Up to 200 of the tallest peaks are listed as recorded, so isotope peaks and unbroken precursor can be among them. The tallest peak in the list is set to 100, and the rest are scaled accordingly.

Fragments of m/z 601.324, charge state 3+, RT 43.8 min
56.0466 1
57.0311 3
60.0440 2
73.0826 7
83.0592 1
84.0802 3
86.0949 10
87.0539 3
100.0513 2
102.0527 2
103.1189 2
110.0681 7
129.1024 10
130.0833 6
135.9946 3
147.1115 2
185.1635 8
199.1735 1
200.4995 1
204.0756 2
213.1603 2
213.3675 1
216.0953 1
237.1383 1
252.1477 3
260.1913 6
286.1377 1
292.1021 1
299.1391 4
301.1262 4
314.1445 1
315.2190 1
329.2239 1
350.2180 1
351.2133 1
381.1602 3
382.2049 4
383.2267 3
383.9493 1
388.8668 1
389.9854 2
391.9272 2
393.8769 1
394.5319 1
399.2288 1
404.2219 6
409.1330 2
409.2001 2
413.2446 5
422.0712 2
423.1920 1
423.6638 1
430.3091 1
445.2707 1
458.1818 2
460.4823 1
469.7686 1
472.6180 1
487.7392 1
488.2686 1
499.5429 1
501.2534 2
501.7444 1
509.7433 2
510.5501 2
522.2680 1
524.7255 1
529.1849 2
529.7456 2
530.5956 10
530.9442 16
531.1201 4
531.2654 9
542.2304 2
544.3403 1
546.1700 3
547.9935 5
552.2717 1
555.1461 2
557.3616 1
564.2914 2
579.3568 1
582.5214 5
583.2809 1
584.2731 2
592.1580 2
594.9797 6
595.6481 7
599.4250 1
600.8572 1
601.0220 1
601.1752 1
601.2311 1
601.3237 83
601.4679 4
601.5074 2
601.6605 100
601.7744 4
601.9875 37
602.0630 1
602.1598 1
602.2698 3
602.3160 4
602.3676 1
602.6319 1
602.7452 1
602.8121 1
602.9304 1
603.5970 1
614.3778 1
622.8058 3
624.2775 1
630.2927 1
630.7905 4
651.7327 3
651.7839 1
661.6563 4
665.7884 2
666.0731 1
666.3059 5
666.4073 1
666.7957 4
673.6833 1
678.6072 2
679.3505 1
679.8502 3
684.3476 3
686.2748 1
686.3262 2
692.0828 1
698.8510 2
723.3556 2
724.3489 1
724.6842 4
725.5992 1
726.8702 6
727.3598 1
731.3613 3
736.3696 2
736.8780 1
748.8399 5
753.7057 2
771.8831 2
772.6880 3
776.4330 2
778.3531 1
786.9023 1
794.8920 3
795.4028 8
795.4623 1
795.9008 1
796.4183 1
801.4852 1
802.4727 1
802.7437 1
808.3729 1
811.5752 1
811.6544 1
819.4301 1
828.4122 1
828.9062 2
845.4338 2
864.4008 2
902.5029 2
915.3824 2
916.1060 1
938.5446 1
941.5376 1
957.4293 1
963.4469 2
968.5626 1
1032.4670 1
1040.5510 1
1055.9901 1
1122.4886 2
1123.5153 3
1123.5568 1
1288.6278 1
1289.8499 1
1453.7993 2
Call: LVHGDLNDHGSLVNAIK [0.99]
PTMs: none; Calculated mass: 1800.9482 Da; Share of listed intensity explained: 43%; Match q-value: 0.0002; Residues the ladder does not order: L1-V2, G4-D5, L6-D8
Ions assigned:
y1 147.1115
y4 445.2707
y5 544.3403
y6 2+ 329.2239
y8 801.4852
y9 938.5446
y9 2+ 469.7686
y14 2+ 726.8702
y15 2+ 795.4028
b2 213.1603
b3 350.2180
b5 522.2680
b9 2+ 501.2534
b10 2+ 529.7456
b13 2+ 679.3505
b14 2+ 736.3696
b15 2+ 771.8831
b16 2+ 828.4122
y1-H2O 129.1024
y15-NH3 2+ 786.9023
b14-H2O 2+ 727.3598
b16-H2O 2+ 819.4301
a2 185.1635
prec-NH3 3+ 595.6481
prec 3+ 601.3237
Imm-S 60.0440
Imm-K-NH3 84.0802
Imm-L/I 86.0949
Imm-N 87.0539
prec 3+ 13C 601.6605
b14 2+ 13C 736.8780
y15 2+ 13C 795.9008

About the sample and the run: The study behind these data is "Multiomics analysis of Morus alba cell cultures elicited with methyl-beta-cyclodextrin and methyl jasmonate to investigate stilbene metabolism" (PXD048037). The sample comes from Morus alba. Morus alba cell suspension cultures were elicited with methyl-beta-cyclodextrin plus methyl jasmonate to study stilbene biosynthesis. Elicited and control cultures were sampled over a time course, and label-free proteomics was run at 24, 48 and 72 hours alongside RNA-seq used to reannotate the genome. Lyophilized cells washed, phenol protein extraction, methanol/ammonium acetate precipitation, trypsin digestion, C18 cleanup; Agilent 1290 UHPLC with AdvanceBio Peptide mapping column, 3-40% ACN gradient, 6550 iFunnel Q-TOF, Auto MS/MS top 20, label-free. Sample details: material: suspension culture cells; extract: total protein, phenol extraction, tryptic digest. enzyme=trypsin. Tandem mass spectra were obtained on 6550 iFunnel Q-TOF LC/MS by means of CID fragmentation.